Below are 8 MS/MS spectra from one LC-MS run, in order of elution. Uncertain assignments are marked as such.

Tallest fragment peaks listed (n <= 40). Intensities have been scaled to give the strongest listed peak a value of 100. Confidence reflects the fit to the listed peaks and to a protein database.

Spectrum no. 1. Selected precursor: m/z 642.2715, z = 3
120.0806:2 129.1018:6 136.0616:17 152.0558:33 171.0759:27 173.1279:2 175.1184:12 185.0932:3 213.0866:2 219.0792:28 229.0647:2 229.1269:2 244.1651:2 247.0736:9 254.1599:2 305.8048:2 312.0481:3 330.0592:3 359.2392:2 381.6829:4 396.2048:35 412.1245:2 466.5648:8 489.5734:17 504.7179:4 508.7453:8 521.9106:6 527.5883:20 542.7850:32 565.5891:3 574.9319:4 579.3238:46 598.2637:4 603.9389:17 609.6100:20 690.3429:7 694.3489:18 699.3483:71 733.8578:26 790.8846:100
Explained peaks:
y1 +R	175.1184
y3 +LA	359.2392
y5 +GY	579.3238
y6 +D	694.3489
y7^2+ +P	396.2048
y9^2+ +RH	542.7850
y12^2+ +PTD	699.3483
b2 +DM	247.0736
y2-17	229.1269
y12-18^2+	690.3429
y13-98^2+	733.8578
y14-98^2+	790.8846
b2-18	229.0647
a2	219.0792
parent-98^3+	609.6100
int. PD-28	185.0932
int. PD	213.0866
Proposed peptide: DMNS[Phospho]PTDRHPDGYLAR - 98%
Modifications: phosphorylation on S4
Bonds covered: 8 of 15

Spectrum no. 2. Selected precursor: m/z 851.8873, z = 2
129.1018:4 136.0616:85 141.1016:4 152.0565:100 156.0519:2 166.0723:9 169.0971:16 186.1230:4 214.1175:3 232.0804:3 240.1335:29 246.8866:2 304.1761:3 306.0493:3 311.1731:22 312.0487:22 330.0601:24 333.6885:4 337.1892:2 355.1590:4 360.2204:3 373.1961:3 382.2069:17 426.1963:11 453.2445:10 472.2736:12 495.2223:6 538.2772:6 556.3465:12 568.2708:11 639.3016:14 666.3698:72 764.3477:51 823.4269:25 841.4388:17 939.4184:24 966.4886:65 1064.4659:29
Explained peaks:
y4	472.2736
y10	1064.4659
b4	355.1590
b5 +A	426.1963
b7 +AA	568.2708
b8 +A	639.3016
y1-18	129.1018
y10-98	966.4886
Proposed peptide: GEPAAAAAPEAGAS[Phospho]PVEK - 90%
Modifications: phosphorylation on S14
Bonds covered: 5 of 17

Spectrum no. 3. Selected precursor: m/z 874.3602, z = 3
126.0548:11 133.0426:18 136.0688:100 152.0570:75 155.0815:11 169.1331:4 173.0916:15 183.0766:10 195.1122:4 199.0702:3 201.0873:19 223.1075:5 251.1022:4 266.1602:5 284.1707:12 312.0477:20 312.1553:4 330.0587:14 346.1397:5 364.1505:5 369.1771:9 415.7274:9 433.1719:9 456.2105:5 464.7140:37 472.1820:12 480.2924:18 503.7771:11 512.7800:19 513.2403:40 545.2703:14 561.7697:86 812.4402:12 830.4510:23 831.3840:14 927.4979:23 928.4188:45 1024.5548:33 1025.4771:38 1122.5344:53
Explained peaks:
y2 +HK	284.1707
y4 +PV	480.2924
y7 +PSS[Phospho]	831.3840
y8 +P	928.4188
y8^2+	464.7140
y9 +P	1025.4771
y9^2+	513.2403
y10 +P	1122.5344
y10^2+	561.7697
b2 +EA	201.0873
b3 +Y	364.1505
y2-18	266.1602
y8-98	830.4510
y8-98^2+	415.7274
y8-17^2+	456.2105
y9-98	927.4979
y10-98	1024.5548
y10-98^2+	512.7800
b2-18	183.0766
b3-18	346.1397
b4-18	433.1719
a2	173.0916
int. GP	155.0815
int. PP	195.1122
int. YS-28	223.1075
int. YS	251.1022
int. PVD	312.1553
int. GPVD	369.1771
immonium C(cam)	133.0426
Proposed peptide: EAYSGC[Carbamidomethyl]SGPVDSEC[Carbamidomethyl]PPPPSS[Phospho]PVHK - 75%; alternatively EAYSGC[Carbamidomethyl]SGPVDSEC[Carbamidomethyl]PPPPS[Phospho]SPVHK - 15%
The site of the modification is ambiguous.

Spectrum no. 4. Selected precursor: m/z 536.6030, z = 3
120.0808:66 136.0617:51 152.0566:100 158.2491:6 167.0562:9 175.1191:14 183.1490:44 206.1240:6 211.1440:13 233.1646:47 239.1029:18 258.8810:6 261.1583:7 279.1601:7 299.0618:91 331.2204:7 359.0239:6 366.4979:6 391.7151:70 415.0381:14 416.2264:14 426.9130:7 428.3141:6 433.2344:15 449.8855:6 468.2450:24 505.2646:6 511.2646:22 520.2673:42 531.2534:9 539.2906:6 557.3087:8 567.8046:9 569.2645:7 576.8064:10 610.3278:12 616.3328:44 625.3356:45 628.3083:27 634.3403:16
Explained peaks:
y1 +R	175.1191
y2 +R	331.2204
y4 +PE	557.3087
y4^2+	279.1601
y6^2+ +PQ	391.7151
y9^2+ +SST[Phospho]	569.2645
y11^3+ +PI	449.8855
b2 +FL	261.1583
y7-98^2+	433.2344
y9-98^2+	520.2673
y10-98^2+	576.8064
y11-98^2+	625.3356
a2	233.1646
immonium F	120.0808
Proposed peptide: FLPISST[Phospho]PQPERR - 90%; alternatively FLPIS[Phospho]STPQPERR - 5%
The site of the modification is ambiguous.
Modifications: phosphorylation on T7
Bonds covered: 6 of 12

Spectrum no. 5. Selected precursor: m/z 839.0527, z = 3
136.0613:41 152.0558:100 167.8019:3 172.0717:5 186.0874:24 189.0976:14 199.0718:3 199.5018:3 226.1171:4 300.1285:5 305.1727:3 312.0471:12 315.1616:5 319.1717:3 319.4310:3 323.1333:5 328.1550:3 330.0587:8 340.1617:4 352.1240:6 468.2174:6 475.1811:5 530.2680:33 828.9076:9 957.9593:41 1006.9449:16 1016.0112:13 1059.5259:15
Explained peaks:
y3 +GSR	319.1717
y5 +PN	530.2680
b3 +GGG	172.0717
b4 +Q	300.1285
y15-98^2+	828.9076
y17-17^2+	1006.9449
y18-98^2+	1016.0112
y19-98^2+	1059.5259
b6-18	468.2174
Proposed peptide: GGGQSVQFTDIETLKQES[Phospho]PNGSR - 85%
Modifications: phosphorylation on S18
Bonds covered: 4 of 22

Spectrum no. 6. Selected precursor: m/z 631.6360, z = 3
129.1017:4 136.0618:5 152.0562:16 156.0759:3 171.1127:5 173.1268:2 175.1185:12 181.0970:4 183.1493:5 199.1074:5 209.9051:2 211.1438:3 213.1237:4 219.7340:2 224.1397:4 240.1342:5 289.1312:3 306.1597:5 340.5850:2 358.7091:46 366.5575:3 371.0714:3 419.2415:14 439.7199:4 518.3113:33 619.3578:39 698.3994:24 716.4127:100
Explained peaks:
y1 +R	175.1185
y2 +M	306.1597
y3 +I	419.2415
y4 +V	518.3113
y5 +T	619.3578
y6 +P	716.4127
y6^2+	358.7091
y2-17	289.1312
y6-18	698.3994
b3-18	240.1342
int. PT-28	171.1127
int. PT-18	181.0970
int. LP-28	183.1493
int. PT	199.1074
int. LP	211.1438
Proposed peptide: GSLQAHDTS[Phospho]SLPTVIMR - 30%; alternatively GSLQAHDTSS[Phospho]LPTVIMR - 30%; alternatively GSLQAHDT[Phospho]SSLPTVIMR - 15%; alternatively GS[Phospho]LQAHDTSSLPTVIMR - 15%
The site of the modification is ambiguous.

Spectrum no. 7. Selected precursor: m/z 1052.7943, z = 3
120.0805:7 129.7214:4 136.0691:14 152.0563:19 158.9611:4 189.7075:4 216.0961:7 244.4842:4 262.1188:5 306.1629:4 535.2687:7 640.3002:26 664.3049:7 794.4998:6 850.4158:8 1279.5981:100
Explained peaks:
y2 +MR	306.1629
y4 +TQ	535.2687
y5 +E	664.3049
y7 +SV	850.4158
y12	1279.5981
y12^2+	640.3002
int. FN	262.1188
immonium F	120.0805
Proposed peptide: VS[Phospho]PSSTEADGELYVFNTPSGTSSVETQMR - 30%; alternatively VSPS[Phospho]STEADGELYVFNTPSGTSSVETQMR - 5%; alternatively VSPSS[Phospho]TEADGELYVFNTPSGTSSVETQMR - 5%; alternatively VSPSSTEADGELYVFNT[Phospho]PSGTSSVETQMR - 5%
The site of the modification is ambiguous.

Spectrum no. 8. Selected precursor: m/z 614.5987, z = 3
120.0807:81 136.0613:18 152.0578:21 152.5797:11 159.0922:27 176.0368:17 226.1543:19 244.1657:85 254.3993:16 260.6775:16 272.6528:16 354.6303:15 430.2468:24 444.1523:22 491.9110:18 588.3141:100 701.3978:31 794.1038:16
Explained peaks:
y2 +PK	244.1657
y3 +W	430.2468
y5 +GT	588.3141
y6 +I	701.3978
y2-18	226.1543
immonium F	120.0807
immonium W	159.0922
Proposed peptide: SSS[Phospho]MSYVDGFIGTWPK - 20%; alternatively SS[Phospho]SMSYVDGFIGTWPK - 20%; alternatively SSSMS[Phospho]YVDGFIGTWPK - 20%; alternatively S[Phospho]SSMSYVDGFIGTWPK - 20%
The site of the modification is ambiguous.

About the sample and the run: Sample species: Homo sapiens. Conditions of this sample: material: cancer cell line. The protease used was trypsin. Measurements were performed with Q Exactive Plus as the instrument.